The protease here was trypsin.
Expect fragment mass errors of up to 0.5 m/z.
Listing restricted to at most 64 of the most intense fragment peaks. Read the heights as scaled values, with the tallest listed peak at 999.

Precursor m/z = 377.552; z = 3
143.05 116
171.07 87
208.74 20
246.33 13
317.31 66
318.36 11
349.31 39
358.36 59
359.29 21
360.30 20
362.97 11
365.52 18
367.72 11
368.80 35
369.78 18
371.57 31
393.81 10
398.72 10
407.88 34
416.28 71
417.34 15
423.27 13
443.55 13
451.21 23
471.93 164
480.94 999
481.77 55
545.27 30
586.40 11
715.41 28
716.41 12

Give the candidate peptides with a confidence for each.
GIDKATEVAVK (99%)

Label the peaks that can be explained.
480.94 -> y9^2, 471.93 -> y9-H2O^2, 143.05 -> a2, 171.07 -> b2, 416.28 -> y4, 317.31 -> y3, 358.36 -> b7^2, 349.31 -> b7-H2O^2, 407.88 -> b8^2, 371.57 -> p-H2O^3, 545.27 -> y5, 715.41 -> b7, 417.34 -> y4 isotope, 716.41 -> b7 isotope

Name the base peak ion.
m/z 480.94: y9^2, the last 9 residues (DKATEVAVK), charge 2+.